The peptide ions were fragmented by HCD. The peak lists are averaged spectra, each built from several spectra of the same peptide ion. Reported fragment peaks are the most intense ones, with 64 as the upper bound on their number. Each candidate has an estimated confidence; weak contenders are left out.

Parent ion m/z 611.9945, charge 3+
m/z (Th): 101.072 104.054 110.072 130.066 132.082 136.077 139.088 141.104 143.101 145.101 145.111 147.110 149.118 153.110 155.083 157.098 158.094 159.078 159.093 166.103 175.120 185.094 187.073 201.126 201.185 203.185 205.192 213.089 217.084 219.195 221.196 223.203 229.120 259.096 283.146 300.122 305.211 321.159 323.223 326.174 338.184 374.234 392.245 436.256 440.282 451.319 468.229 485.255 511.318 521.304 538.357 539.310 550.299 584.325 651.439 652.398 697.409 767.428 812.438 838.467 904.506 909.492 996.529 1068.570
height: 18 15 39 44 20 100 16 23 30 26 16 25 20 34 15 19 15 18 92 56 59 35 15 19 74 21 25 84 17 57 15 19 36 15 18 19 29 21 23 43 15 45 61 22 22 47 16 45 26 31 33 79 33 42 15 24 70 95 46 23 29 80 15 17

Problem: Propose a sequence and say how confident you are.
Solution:
1) (+304.21)-SFLDASPDLVFYR: 99%

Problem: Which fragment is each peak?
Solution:
136.077 → immonium Y
158.094 → y1-NH3+
175.120 → y1+
300.122 → int SPD
305.211 → cleaved tag
321.159 → y2-NH3+
326.174 → int PDL
338.184 → y2+
392.245 → b1+
468.229 → y3-NH3+
485.255 → y3+
511.318 → a2+
521.304 → b2-H2O+
539.310 → b2+
584.325 → y4+
652.398 → b3+
697.409 → y5+
767.428 → b4+
812.438 → y6+
838.467 → b5+
909.492 → y7+
996.529 → y8+